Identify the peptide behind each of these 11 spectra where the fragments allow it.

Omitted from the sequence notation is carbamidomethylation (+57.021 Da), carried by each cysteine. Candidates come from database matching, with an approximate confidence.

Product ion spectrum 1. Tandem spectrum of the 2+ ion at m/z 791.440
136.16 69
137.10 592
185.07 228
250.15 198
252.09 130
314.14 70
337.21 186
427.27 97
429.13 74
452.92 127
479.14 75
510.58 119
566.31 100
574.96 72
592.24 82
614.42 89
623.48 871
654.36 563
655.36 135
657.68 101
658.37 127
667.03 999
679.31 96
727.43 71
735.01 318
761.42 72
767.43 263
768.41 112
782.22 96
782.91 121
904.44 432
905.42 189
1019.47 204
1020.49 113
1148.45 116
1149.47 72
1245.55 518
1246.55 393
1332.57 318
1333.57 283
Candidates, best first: {"IK(+8.01)SPEDHIGAVLER(+10.01)": "confident"}
Identified fragments:
667.03	y12^2
623.48	y11^2
654.36	y6
1245.55	y11
904.44	y8
1246.55	y11 iso1
1332.57	y12
735.01	y13^2
1333.57	y12 iso1
767.43	y7
185.07	y1
1019.47	y9
250.15	b2
905.42	y8 iso1
337.21	b3
655.36	y6 iso1
452.92	y8^2
510.58	y9^2
1148.45	y10
1020.49	y9 iso1
768.41	y7 iso1
427.27	y3
782.22	precursor-H2O^2
614.42	y11-H2O^2
574.96	y10^2
1149.47	y10 iso1
314.14	y2

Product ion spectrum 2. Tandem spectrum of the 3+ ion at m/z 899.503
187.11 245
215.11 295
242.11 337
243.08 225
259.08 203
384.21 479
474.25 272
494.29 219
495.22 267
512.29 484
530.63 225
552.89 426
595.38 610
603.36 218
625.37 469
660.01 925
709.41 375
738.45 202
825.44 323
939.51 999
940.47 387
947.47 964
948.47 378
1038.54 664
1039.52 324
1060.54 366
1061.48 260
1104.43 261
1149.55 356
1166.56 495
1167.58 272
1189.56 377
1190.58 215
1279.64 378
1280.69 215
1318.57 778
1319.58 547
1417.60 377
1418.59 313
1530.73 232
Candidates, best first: {"LTPR(+10.01)PTAAELEEVLQVNSLIQTQK(+8.01)": "confident"}
Identified fragments:
939.51	y8
947.47	b9
660.01	b12^2
1318.57	b12
1038.54	y9
595.38	b11^2
1319.58	b12 iso1
1166.56	y10
512.29	y4
384.21	y3
625.37	y5
940.47	y8 iso1
948.47	b9 iso1
1279.64	y11
1189.56	b11
1417.60	b13
709.41	b13^2
1060.54	b10
1149.55	y10-NH3
1039.52	y9 iso1
825.44	y7
1418.59	b13 iso1
215.11	b2
1167.58	y10 iso1
474.25	b9^2
495.22	y4-NH3
187.11	a2
1530.73	b14
530.63	b10^2
494.29	y4-H2O
1280.69	y11 iso1
1190.58	b11 iso1
738.45	y6

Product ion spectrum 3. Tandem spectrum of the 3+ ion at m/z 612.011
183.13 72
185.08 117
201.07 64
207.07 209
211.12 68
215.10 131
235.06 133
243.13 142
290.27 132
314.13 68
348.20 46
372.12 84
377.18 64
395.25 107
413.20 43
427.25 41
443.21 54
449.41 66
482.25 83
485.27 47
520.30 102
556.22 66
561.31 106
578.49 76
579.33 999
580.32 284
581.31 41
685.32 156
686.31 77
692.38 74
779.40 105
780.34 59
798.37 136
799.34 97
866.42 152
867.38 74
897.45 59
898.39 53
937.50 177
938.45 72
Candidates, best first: {"LEEIAELVASSLPSPLR(+10.01)": "confident"}
Identified fragments:
579.33	y5
580.32	y5 iso1
937.50	y9
685.32	b6
866.42	y8
243.13	b2
798.37	b7
290.27	y5^2
215.10	a2
185.08	y1
395.25	y3
561.31	y5-H2O
779.40	y7
372.12	b3
482.25	y4
686.31	b6 iso1
867.38	y8 iso1
692.38	y6
938.45	y9 iso1
449.41	b8^2
556.22	b5
377.18	y3-H2O
897.45	b8
485.27	b4

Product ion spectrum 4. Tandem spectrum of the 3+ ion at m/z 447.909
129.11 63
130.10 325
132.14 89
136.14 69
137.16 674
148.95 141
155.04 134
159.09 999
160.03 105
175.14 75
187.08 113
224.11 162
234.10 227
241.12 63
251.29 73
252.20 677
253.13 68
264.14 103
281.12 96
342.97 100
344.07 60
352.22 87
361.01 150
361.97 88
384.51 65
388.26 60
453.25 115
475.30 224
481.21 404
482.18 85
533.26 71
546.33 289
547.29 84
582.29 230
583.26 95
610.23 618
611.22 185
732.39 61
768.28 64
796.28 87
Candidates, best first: {"NR(+10.01)AEEWASK(+8.01)PK(+8.01)": "confident"}
Identified fragments:
159.09	imm W
252.20	y2
137.16	y1-H2O
610.23	b5
481.21	b4
546.33	y5
234.10	y2-H2O
475.30	y4
611.22	b5 iso1
155.04	y1
453.25	a4
264.14	b2-NH3
281.12	b2
796.28	b6
352.22	b3
482.18	b4 iso1
547.29	y5 iso1
241.12	b4^2
732.39	y6
388.26	y3

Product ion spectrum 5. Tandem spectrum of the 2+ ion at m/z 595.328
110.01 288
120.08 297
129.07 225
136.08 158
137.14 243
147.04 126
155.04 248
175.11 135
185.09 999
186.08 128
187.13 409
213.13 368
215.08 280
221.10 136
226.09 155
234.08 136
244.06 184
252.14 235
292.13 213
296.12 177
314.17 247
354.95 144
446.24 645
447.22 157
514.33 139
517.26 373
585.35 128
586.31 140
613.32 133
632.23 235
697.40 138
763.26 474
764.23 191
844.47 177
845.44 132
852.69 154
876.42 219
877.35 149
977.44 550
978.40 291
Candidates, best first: {"VITLMDAPGHK(+8.01)": "confident"}
Identified fragments:
185.09	a2
446.24	y4
977.44	y9
763.26	y7
517.26	y5
213.13	b2
978.40	y9 iso1
110.01	imm H
155.04	y1
314.17	b3
137.14	y1-H2O
632.23	y6
876.42	y8
292.13	y2
764.23	y7 iso1
296.12	b3-H2O
447.22	y4 iso1
877.35	y8 iso1
586.31	precursor-H2O^2

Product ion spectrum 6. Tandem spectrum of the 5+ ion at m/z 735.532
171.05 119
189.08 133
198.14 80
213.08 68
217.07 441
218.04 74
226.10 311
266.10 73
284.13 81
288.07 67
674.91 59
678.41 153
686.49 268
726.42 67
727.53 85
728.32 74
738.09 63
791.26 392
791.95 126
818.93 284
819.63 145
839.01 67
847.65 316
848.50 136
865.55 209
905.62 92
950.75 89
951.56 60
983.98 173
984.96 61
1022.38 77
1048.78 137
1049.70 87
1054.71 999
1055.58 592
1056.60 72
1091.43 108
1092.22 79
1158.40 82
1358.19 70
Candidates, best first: not identified

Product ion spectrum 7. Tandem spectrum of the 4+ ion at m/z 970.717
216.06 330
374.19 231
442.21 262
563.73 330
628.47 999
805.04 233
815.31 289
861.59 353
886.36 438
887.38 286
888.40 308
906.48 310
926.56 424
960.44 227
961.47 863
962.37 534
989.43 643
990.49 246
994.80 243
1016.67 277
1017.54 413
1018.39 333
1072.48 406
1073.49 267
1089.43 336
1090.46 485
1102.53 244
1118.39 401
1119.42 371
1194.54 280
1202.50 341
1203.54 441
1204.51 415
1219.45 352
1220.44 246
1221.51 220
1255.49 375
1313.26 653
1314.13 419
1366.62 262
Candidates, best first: no peptide assigned

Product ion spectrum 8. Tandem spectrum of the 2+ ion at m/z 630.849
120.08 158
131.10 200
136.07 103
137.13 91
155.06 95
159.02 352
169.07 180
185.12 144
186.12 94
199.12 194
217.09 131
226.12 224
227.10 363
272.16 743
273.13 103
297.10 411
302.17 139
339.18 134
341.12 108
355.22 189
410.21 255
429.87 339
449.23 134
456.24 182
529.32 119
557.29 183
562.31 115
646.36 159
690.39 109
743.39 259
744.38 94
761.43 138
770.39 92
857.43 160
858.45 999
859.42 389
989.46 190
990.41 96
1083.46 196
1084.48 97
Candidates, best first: {"SALMPAQLFFK(+8.01)": "confident"}
Identified fragments:
858.45	y7
272.16	b3
859.42	y7 iso1
159.02	b2
429.87	y7^2
743.39	y6-H2O
131.10	a2
989.46	y8
120.08	imm F
302.17	y2
761.43	y6
449.23	y3
562.31	y4
690.39	y5
990.41	y8 iso1
155.06	y1

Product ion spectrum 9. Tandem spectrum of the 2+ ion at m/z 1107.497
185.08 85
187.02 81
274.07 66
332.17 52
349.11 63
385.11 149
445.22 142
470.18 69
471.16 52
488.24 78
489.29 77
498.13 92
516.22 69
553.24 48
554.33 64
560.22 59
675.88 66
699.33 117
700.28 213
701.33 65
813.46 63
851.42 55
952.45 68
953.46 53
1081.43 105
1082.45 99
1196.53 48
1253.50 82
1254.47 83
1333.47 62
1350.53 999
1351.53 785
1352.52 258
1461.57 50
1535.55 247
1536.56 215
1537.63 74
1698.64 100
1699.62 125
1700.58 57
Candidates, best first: {"ESEGLYGQPGDETYQDIFR(+10.01)": "confident"}
Identified fragments:
1350.53	y11
1351.53	y11 iso1
1535.55	y13
1536.56	y13 iso1
385.11	b4-H2O
445.22	y3
1699.62	y14 iso1
1081.43	y8
1698.64	y14
498.13	b5-H2O
185.08	y1
1253.50	y10
488.24	a5
516.22	b5
952.45	y7
675.88	y11^2
1333.47	y11-NH3
560.22	y4
851.42	y6
953.46	y7 iso1
332.17	y2
1461.57	y12-NH3
1196.53	y9

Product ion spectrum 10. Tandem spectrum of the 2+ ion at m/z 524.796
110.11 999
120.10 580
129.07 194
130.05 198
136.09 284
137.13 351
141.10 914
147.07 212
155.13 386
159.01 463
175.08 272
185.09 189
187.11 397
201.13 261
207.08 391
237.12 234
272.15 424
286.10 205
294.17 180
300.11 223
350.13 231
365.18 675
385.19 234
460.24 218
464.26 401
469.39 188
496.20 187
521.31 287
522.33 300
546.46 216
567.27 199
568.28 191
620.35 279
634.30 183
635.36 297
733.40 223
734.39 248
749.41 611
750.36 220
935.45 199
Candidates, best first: {"LWNLHVMK(+8.01)": "confident"}
Identified fragments:
110.11	imm H
749.41	y6
159.01	imm W
272.15	a2
155.13	y1
137.13	y1-H2O
522.33	y4
635.36	y5
385.19	y3
300.11	b2
750.36	y6 iso1
286.10	y2
935.45	y7

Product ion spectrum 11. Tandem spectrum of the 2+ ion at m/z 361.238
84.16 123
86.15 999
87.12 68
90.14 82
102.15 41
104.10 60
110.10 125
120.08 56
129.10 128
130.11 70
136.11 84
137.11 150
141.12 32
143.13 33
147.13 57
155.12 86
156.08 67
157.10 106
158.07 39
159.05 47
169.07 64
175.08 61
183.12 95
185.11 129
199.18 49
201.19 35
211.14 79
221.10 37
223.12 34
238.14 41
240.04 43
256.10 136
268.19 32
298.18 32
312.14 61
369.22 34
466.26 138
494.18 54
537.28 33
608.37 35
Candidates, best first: {"IAAPLTK(+8.01)": "possible", "LAAPLTK(+8.01)": "possible"}
Identified fragments, assuming the first:
137.11	y1-H2O
466.26	y4 or b5
256.10	y2 or b3
185.11	b2
157.10	a2
155.12	y1
608.37	y6
369.22	y3
537.28	y5

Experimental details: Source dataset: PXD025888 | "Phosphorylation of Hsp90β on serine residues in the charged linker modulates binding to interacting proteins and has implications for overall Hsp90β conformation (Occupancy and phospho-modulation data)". Sampled organism(s): Homo sapiens. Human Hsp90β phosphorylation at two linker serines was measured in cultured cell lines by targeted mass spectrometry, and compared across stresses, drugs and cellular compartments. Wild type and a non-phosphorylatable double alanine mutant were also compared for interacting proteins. Tandem mass spectra were obtained on Orbitrap Fusion. Fragment tolerance: 0.5 m/z.